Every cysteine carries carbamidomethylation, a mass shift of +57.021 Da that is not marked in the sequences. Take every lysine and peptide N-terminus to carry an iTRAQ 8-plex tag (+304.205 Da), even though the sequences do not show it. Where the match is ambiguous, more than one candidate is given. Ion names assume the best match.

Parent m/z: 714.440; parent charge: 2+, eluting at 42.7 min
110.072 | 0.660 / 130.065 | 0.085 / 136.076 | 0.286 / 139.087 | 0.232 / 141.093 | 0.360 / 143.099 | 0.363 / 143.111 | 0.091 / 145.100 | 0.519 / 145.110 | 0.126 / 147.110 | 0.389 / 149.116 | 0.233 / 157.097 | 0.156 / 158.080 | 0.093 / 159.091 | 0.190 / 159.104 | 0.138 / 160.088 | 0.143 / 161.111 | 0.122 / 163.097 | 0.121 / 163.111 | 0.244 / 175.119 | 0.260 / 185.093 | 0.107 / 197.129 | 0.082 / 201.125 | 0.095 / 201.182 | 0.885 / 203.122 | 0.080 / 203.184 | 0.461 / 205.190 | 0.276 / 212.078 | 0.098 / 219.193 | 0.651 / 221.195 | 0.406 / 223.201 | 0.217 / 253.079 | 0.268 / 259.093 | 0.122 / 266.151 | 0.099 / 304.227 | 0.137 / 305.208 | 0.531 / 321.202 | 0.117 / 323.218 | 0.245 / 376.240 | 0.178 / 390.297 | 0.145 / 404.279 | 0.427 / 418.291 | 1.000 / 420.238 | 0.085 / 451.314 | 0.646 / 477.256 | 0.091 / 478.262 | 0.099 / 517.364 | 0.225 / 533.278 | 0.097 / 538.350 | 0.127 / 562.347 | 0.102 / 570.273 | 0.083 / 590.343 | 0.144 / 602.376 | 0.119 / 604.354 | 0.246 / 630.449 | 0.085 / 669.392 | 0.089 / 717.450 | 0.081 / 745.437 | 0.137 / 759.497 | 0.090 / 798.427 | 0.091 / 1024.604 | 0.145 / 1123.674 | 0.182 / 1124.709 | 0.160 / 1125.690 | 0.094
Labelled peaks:
451.314 y1+ +K
538.350 y2+ +S
669.392 y3+ +M
798.427 y4+ +E
1024.604 y6+ +LL
404.279 b1+ +V
517.364 b2+ +L
630.449 b3+ +L
759.497 b4+ +E
First choice: VLLEMSK
Probability correct: 0.90
Chemical formula: C50[13C]14H114N14[15N]2O17S; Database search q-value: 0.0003; Protein: CHK kinase-like domain-containing protein (C7M84_008913, A0A423T8E2); Position in protein: 432-438; Species: Penaeus vannamei; Residues the ladder does not order: none

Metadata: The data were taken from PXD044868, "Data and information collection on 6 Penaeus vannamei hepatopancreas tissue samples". Sample origin: Penaeus vannamei. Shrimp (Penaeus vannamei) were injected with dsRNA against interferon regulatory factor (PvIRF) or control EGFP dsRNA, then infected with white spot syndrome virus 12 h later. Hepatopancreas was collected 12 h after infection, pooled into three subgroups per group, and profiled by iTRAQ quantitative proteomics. Recorded for this sample: material: hepatopancreas; treatment: white spot syndrome virus infection; time: 12 h post infection. Enzyme used for proteolysis: trypsin. Instrument: Q Exactive HF.